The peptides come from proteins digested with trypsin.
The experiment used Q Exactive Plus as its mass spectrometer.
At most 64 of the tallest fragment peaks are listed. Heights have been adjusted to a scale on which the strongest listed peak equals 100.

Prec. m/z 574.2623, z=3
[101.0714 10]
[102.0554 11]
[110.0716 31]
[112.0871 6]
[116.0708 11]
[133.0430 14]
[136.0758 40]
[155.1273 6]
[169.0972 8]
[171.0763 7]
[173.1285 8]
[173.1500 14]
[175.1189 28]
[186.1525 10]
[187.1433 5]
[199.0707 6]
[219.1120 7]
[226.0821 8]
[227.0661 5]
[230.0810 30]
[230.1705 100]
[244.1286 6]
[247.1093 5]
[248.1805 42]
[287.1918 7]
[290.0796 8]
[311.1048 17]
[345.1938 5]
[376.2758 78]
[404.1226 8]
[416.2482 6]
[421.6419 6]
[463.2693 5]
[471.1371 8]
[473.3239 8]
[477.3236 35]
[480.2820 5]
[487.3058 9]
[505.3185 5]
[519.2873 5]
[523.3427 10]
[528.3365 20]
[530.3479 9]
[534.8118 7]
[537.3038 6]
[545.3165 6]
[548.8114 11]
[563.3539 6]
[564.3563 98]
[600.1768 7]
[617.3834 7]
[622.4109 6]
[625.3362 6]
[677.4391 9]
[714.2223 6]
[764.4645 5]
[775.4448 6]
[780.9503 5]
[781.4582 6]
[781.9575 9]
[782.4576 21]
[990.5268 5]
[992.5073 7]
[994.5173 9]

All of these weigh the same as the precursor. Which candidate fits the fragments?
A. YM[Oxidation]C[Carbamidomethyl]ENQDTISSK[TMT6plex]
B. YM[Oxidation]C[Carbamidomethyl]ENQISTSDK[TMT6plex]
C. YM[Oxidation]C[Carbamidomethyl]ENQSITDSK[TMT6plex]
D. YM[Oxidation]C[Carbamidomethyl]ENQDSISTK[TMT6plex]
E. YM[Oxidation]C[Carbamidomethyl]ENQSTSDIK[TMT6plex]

D, YM[Oxidation]C[Carbamidomethyl]ENQDSISTK[TMT6plex].

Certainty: confident
Matched peaks: [(101.0714, "imm(Q)"), (102.0554, "imm(E)"), (133.0430, "imm(C(cam))"), (136.0758, "imm(Y)"), (230.1705, "cleaved tag"), (247.1093, "b2-64"), (311.1048, "b2"), (376.2758, "y1"), (404.1226, "int C[Carbamidomethyl]EN"), (471.1371, "b3"), (477.3236, "y2"), (564.3563, "y3"), (600.1768, "b4"), (677.4391, "y4"), (714.2223, "b5"), (764.4645, "y5"), (990.5268, "y7-17")]